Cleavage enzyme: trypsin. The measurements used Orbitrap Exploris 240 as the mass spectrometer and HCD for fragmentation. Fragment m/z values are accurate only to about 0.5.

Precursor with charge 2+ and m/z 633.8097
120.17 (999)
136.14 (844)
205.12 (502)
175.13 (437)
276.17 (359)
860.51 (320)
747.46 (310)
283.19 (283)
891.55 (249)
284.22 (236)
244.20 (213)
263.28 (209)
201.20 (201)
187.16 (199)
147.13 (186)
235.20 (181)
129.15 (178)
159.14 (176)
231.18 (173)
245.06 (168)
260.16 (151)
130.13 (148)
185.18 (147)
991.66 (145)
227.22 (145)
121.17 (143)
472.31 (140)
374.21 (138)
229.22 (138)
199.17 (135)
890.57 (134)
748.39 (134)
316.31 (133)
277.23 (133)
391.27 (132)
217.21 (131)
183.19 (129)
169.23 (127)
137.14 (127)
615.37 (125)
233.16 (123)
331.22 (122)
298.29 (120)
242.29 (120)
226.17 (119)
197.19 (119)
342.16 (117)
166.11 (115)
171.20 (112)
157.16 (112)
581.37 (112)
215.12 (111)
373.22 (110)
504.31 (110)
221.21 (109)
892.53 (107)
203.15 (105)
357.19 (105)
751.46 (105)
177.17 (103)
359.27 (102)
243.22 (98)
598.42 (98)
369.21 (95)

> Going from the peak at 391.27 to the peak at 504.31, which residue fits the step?
Between the peaks lies a gap of 113.04, matching leucine or isoleucine (L/I), for which the residue mass is 113.08.

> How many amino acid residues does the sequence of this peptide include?
Its length is 11 residues.

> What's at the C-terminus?
R = arginine.

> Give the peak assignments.
m/z 175.13: y1 +R
m/z 391.27: y3 +TD
m/z 504.31: y4 +L
m/z 747.46: y6 +DQ
m/z 860.51: y7 +L
m/z 991.66: y8 +M
m/z 205.12: b2 +FG
m/z 276.17: b3 +A
m/z 157.16: y1-18
m/z 373.22: y3-18
m/z 615.37: y5-17
m/z 187.16: b2-18
m/z 177.17: a2
m/z 374.21: y3-17 or y6(2+)
m/z 748.39: y6 isotope

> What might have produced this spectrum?
FGAMLDQLTDR, probability 99%